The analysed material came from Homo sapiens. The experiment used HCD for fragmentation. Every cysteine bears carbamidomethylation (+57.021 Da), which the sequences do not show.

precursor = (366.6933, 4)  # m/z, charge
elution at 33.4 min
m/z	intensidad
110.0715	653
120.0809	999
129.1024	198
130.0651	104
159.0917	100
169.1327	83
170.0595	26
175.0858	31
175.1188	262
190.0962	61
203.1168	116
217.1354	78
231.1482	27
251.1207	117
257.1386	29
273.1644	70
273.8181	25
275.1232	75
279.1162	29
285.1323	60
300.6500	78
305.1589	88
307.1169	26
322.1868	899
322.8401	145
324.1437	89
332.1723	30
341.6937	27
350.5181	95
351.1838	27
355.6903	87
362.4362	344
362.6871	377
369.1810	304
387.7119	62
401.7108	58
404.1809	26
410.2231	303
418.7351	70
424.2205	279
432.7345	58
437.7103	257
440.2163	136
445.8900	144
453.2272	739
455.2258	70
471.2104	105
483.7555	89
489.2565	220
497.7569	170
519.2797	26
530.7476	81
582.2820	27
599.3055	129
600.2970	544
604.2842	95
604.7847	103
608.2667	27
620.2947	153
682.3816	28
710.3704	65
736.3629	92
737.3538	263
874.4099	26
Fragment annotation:
* 175.1188 = y1 +R
* 322.1868 = y2 +F
* 453.2272 = y3 +M
* 600.2970 = y4 +F
* 300.6500 = y4++
* 737.3538 = y5 +H
* 369.1810 = y5++
* 874.4099 = y6 +H
* 437.7103 = y6++
* 530.7476 = y7++ +W
* 604.2842 = y8++ +F
* 445.8900 = y9+++ +K
* 129.1024 = b2++ +KK
* 432.7345 = b6++
* 305.1589 = y2-NH3
* 582.2820 = y4-H2O
* 710.3704 = b5-NH3
* 355.6903 = b5-NH3++
* 424.2205 = b6-NH3++
* 497.7569 = b7-NH3++
* 362.4362 = precursor-NH3++++
* 251.1207 = int. FM-CO
* 257.1386 = int. HF-CO
* 275.1232 = int. HH
* 279.1162 = int. FM
* 285.1323 = int. HF
* 324.1437 = int. WH
* 471.2104 = int. FWH
* 599.3055 = int. KFWH
* 110.0715 = imm. H
* 120.0809 = imm. F
* 159.0917 = imm. W
* 362.6871 = precursor-NH3++++ 13C
* 604.7847 = y8++ 13C
Candidates: {"KKFWHHFMFR": "almost certain"}
Modified residues: none | Calculated mass: 1462.7445 Da | Mass error: -0.3 ppm | Explained intensity: 77% | Backbone bonds with an ion: 9 of 9 | Protein: Cerberus (CER1, O95813) | Residues: 131-140 | Taxon: Homo sapiens